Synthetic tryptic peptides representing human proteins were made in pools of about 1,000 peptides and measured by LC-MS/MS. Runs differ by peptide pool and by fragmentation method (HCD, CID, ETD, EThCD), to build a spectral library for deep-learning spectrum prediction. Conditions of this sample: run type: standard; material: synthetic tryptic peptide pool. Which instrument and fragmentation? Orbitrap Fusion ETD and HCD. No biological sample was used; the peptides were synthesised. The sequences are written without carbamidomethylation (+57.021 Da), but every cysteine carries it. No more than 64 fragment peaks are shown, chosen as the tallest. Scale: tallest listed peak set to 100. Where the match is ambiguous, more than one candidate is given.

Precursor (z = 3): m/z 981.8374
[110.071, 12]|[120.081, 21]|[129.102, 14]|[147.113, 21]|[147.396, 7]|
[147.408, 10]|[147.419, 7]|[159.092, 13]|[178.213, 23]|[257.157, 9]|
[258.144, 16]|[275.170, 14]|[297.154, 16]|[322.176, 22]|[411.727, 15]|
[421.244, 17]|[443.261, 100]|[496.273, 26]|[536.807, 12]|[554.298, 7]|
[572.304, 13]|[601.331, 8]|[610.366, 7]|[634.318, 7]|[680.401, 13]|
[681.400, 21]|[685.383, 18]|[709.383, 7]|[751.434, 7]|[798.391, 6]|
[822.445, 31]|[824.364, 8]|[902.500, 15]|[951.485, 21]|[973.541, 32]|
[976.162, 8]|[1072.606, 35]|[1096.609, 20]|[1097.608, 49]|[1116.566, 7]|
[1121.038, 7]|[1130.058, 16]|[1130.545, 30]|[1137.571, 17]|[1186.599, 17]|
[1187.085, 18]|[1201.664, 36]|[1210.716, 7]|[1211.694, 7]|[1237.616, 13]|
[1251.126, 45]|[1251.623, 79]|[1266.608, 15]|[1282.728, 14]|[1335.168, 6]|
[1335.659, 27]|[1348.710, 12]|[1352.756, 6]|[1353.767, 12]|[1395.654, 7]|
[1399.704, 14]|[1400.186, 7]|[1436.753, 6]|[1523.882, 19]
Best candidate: GLLTFRDVAVEFSLEEWEHLEPAQK
Certainty: 99%
Mods: none
Error: +3.0 ppm
Intensity explained: 67%
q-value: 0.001
Neutral mass: 2942.490 Da
Matched peaks: H immonium at 110.071, F immonium at 120.081, y1-H2O at 129.102, y1 at 147.113, W immonium at 159.092, y2-H2O at 257.157, y2-NH3 at 258.144, y2 at 275.170, internal PAQ at 297.154, y7 2+ at 411.727, y4 at 443.261, b10 2+ at 536.807, y5-H2O at 554.298, y5 at 572.304, b11 2+ at 601.331, y6 at 685.383, b13-H2O 2+ at 709.383, y13 2+ at 798.391, y7 at 822.445, b8 at 902.500, y8 at 951.485, b9 at 973.541, prec-NH3 3+ at 976.162, b10 at 1072.606, b19-H2O 2+ at 1121.038, b19 2+ at 1130.058, b19 2+ 13C at 1130.545, y9 at 1137.571, b20 2+ at 1186.599, b20 2+ 13C at 1187.085, b11 at 1201.664, b21 2+ at 1251.126, b21 2+ 13C at 1251.623, y10 at 1266.608, b23 2+ at 1335.168, b12 at 1348.710, y11 at 1395.654